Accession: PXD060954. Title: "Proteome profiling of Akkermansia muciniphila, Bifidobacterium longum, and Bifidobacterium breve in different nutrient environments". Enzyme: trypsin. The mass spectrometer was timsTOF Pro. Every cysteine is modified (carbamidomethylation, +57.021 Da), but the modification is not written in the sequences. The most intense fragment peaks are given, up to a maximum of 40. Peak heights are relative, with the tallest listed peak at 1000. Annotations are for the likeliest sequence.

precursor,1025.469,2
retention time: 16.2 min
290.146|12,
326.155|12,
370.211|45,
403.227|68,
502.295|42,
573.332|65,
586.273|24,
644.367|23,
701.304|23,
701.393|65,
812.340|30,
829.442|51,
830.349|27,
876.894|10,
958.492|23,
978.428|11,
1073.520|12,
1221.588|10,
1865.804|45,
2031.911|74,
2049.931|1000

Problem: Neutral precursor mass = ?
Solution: From (m/z − 1.00728) × 2 we get 2048.923 Da.

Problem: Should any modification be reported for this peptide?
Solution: No, none to report.

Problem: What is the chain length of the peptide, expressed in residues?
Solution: 19 residues in total.

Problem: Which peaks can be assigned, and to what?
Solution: y2 (290.146), b4 (370.211), y3 (403.227), y4 (502.295), y5 (573.332), b6 (586.273), y6 (644.367), b7 (701.304), y7 (701.393), b8-H2O (812.340), y8 (829.442), b8 (830.349), y9 (958.492), y10 (1073.520), y17 (1865.804), prec (2049.931)

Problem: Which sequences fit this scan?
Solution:
1) IANASEDEFDEQGAAVLDR - 0.99

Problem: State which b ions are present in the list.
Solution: b4, b6, b7 and b8.

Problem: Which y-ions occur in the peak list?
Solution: y2, y3, y4, y5, y6, y7, y8, y9, y10 and y17.